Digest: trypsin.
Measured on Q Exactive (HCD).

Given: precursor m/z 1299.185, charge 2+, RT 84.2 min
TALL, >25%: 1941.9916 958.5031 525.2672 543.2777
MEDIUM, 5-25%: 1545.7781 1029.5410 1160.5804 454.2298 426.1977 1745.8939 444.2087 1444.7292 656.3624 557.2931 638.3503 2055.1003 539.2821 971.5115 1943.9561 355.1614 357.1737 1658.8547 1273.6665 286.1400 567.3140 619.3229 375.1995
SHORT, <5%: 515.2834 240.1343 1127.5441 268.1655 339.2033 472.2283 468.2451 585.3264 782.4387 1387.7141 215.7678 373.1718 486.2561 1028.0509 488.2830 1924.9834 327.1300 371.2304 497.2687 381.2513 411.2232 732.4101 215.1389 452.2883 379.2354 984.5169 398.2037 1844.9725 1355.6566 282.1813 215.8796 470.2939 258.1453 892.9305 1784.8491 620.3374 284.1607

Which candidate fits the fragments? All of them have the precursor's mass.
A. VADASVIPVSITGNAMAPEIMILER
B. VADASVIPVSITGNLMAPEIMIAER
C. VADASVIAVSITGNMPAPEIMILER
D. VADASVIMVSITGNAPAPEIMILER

B

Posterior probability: 0.99
Assigned peaks: 958.5031 y8 | 525.2672 b6-H2O | 543.2777 b6 | 1545.7781 y14 | 1029.5410 y9 | 1160.5804 y10 | 426.1977 b5-H2O | 1745.8939 y16 | 444.2087 b5 | 1444.7292 y13 | 656.3624 b7 | 638.3503 b7-H2O | 2055.1003 y19 | 971.5115 y18^2+ | 357.1737 b4 | 1658.8547 y15 | 1273.6665 y11 | 286.1400 b3 | 619.3229 y5 | 375.1995 y3 | 515.2834 a6 | 1387.7141 y12 | 373.1718 int DASV | 1028.0509 y19^2+ | 488.2830 y4 | 1924.9834 y18-NH3 | 371.2304 int ASVI | 411.2232 int APEI | 732.4101 y6 | 215.1389 int IT | 1844.9725 y17 | 258.1453 a3 | 284.1607 int PVS